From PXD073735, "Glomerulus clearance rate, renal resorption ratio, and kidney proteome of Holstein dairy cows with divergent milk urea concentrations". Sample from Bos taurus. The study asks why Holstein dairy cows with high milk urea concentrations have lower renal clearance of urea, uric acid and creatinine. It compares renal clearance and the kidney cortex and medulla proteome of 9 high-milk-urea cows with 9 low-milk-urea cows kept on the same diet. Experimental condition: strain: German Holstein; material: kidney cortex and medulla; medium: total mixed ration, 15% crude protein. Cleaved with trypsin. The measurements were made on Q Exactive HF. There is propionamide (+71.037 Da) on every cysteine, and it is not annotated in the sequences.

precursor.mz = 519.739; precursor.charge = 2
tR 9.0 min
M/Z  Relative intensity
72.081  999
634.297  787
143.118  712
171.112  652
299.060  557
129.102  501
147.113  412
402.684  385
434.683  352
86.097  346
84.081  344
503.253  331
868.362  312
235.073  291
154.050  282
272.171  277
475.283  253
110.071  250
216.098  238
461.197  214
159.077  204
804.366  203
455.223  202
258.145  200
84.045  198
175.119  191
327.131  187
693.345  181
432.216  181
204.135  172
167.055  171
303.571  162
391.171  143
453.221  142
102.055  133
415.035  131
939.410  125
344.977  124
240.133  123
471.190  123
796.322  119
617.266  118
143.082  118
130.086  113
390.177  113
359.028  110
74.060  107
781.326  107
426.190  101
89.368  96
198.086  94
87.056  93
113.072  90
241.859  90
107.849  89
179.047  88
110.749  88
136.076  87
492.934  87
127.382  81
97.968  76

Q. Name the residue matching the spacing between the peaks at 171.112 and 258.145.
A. The spacing comes out at 87.033. That corresponds to serine (S), residue mass 87.032.

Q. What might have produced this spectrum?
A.
1. VASM[Oxidation]MANNGK (near certain)

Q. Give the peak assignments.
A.
mz,ion
147.113,y1
204.135,y2
432.216,y4
503.253,y5
634.297,y6
781.326,y7
391.171,y7^2
868.362,y8
434.683,y8^2
939.410,y9
171.112,b2
258.145,b3
129.102,y1-H2O
130.086,y1-NH3
617.266,y6-NH3
804.366,y8-CH4SO
402.684,y8-CH4SO^2
461.197,y9-H2O^2
240.133,b3-H2O
143.118,a2
159.077,int AS
235.073,int SM[Oxidation]
72.081,imm. V
84.081,imm. K-NH3
87.056,imm. N

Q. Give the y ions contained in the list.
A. y1, y2, y4, y5, y6, y7, y8 and y9.

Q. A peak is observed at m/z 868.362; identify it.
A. At m/z 868.362 the ion is y8, which denotes the last 8 residues (SMMANNGK), charge 1+.

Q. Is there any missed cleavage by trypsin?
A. No.

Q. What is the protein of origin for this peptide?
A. Phospholipase B-like 1 (PLBD1, Q9GL30), residues 325 to 334.